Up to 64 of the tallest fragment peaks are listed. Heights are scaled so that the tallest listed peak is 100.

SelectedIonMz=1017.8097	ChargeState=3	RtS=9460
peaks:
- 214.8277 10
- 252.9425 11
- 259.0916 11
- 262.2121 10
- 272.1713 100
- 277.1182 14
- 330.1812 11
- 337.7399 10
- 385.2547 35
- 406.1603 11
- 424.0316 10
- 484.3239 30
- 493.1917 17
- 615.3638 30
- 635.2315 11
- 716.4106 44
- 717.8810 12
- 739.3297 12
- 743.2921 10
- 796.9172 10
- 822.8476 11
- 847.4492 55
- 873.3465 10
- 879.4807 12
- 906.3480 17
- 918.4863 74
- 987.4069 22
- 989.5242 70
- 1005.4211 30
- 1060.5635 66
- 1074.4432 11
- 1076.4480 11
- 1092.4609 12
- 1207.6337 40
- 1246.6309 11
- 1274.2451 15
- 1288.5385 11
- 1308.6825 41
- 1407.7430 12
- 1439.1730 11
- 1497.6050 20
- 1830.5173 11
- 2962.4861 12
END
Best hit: SLDM(ox)DGN(deam)GVVSFEEFVTFAAAMTMVLPR (95%)
Mods: oxidation on M4 and deamidation on N7
Mass error: -0.1 ppm
Matched intensity: 78%
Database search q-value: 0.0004
Protein: EF-hand domain-containing protein (A0A671W847)
Peak labels: y2 = 272.1713; y3 = 385.2547; y4 = 484.3239; y5 = 615.3638; y6 = 716.4106; y7 = 847.4492; y8 = 918.4863; y9 = 989.5242; y10 = 1060.5635; y11 = 1207.6337; y12 = 1308.6825; y13 = 1407.7430; b6 = 635.2315; b9 = 906.3480; b10 = 1005.4211; b11 = 1092.4609; b14 = 1497.6050; b10-H2O = 987.4069; b11-H2O = 1074.4432; int. EE = 259.0916; int. FE = 277.1182; int. FEE = 406.1603; int. SFEE = 493.1917

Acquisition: Organism: Sparus aurata. Sample details: material: skin mucus; treatment: hypoxia. Proteins were subjected to digestion with trypsin. Acquisition was done on Q Exactive.